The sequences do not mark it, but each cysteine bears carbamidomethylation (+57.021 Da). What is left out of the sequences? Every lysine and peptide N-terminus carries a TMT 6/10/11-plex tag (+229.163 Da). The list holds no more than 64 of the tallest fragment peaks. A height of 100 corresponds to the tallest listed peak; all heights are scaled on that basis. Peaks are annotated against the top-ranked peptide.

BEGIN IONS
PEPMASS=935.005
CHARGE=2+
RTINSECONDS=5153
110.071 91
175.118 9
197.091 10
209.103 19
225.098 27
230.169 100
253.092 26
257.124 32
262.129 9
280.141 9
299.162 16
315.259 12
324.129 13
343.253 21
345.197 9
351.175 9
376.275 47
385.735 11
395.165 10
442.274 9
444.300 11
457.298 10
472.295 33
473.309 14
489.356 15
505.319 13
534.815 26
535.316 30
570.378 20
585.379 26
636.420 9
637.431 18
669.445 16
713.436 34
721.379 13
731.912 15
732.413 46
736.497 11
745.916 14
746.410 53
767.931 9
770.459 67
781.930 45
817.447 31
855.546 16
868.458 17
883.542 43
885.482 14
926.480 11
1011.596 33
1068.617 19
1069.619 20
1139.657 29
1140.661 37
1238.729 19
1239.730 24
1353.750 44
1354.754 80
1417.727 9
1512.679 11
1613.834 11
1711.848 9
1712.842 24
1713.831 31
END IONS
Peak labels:
110.071,imm(H)
230.169,cleaved tag
257.124,internal QGA
280.141,internal HAA
315.259,a1
324.129,internal DHA
343.253,b1
351.175,internal HAAA
395.165,internal DHAA
444.300,a2
472.295,b2
585.379,b3
713.436,b4
745.916,b12^2
770.459,b5
855.546,a6
883.542,b6
1011.596,b7
1068.617,b8
1069.619,b8 iso1
1139.657,b9
1140.661,b9 iso1
1238.729,b10
1239.730,b10 iso1
1353.750,b11
Potential peptides:
1. LELQGIQGAVDHAAAF | near certain, 99%
Share of listed intensity explained: 49%; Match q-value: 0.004; Protein: Glyoxalase domain-containing protein 4 (Glod4, Q9CPV4); Organism: Mus musculus; Stretches of unproven order: A13-F16

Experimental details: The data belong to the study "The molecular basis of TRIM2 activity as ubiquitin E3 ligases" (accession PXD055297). The study's record names Homo sapiens and Mus musculus. The sample: method: TMT isobaric labelling, high pH reversed-phase fractionation, nanoLC-MS/MS DDA; fraction: fraction 11. The peptides come from proteins digested with trypsin. Dissociation method: HCD.